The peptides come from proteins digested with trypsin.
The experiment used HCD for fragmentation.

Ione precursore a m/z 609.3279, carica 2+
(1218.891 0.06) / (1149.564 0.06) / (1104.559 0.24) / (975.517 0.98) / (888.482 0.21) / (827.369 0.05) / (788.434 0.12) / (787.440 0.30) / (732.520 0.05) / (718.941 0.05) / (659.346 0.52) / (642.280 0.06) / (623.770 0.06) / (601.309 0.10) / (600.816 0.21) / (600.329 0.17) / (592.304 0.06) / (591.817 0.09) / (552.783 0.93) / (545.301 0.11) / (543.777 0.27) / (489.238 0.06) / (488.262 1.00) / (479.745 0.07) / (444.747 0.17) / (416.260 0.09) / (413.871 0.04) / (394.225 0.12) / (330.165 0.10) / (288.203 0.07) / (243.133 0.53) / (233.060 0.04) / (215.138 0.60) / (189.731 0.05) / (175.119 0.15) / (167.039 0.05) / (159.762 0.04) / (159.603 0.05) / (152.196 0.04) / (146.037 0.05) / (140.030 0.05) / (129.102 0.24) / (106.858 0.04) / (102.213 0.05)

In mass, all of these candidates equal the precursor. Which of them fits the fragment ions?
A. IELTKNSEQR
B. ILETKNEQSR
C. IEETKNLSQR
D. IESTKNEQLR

D; IESTKNEQLR.

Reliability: very high, 99%
Peak identities: 175.119 y(1) +R | 288.203 y(2) +L | 416.260 y(3) +Q | 545.301 y(4) +E | 659.346 y(5) +N | 787.440 y(6) +K | 394.225 y(6)^2 | 888.482 y(7) +T | 444.747 y(7)^2 | 975.517 y(8) +S | 488.262 y(8)^2 | 1104.559 y(9) +E | 552.783 y(9)^2 | 243.133 b(2) +IE | 330.165 b(3) +S | 479.745 y(8)-NH3^2 | 543.777 y(9)-H2O^2 | 215.138 a(2) | 600.816 prec-NH3^2